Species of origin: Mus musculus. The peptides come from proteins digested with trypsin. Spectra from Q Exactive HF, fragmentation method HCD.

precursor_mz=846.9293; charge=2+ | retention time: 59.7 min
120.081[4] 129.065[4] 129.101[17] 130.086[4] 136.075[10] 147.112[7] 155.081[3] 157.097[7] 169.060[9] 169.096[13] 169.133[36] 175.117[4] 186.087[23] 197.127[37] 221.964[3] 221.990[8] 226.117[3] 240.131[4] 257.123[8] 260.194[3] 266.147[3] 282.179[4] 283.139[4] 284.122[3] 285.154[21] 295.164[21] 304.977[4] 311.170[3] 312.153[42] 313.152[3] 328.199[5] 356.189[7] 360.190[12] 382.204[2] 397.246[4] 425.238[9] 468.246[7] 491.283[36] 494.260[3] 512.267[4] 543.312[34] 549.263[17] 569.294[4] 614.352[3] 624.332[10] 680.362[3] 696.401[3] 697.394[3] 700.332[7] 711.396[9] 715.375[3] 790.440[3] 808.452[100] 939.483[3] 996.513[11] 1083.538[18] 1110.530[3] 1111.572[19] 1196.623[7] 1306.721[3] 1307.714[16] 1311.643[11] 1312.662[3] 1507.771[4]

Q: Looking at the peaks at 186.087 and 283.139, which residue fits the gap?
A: Gap 97.052: proline (P), residue mass 97.053.

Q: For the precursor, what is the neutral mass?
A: A neutral mass of 1691.844 Da follows from (m/z − 1.00728) × 2.

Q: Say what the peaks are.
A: y1 at 147.112 | y2 at 260.194 | y5 at 543.312 | y6 at 614.352 | y7 at 711.396 | y8 at 808.452 | y9 at 939.483 | y10 at 996.513 | y11 at 1083.538 | y12 at 1196.623 | y13 at 1311.643 | y15 at 1507.771 | b2 at 186.087 | b3 at 283.139 | b4 at 382.204 | y1-H2O at 129.101 | y1-NH3 at 130.086 | y8-H2O at 790.440 | b2-NH3 at 169.060 | internal-APA at 240.131 | internal-PPA at 266.147 | internal-PAD at 284.122 | internal-PVD at 312.153 | internal-PVDL at 425.238 | internal-PVDLS at 512.267 | internal-PPAPAD at 549.263

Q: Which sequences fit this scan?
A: GQPVDLSGMPPAPADLK
Conf.: secure
Other contenders: n/a

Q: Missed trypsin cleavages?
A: No site was missed.

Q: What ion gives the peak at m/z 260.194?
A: Peak m/z 260.194 -> y2: the last 2 residues (LK), charge 1+.